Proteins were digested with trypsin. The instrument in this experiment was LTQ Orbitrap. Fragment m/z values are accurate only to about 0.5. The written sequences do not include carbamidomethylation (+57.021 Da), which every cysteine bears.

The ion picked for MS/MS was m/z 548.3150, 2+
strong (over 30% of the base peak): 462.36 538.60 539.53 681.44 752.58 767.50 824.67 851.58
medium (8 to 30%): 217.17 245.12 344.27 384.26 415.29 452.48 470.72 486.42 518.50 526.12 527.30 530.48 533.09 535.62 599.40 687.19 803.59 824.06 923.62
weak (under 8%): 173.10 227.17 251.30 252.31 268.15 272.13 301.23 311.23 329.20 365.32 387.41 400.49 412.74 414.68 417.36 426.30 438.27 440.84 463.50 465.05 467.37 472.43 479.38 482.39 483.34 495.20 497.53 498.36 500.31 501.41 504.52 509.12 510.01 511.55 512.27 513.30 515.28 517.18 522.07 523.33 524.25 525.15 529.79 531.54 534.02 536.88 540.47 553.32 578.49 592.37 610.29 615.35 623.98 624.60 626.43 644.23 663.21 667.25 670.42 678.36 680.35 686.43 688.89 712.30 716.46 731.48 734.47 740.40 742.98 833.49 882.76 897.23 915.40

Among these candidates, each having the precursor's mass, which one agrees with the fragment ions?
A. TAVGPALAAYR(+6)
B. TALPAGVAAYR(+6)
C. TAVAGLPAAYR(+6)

A

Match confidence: secure
Fragment annotation: y9++ 462.36, parent-H2O++ 539.53, y8 824.67, b8 681.44, y7 767.50, b9 752.58, y9 923.62, y7++ 384.26, y3 415.29, y4 486.42, y2 344.27, y5 599.40, b4 329.20, b7-H2O 592.37, b3 272.13, b5 426.30, b2 173.10, b4-H2O 311.23, y6 670.42, a4 301.23, b9-H2O 734.47, b6-H2O 479.38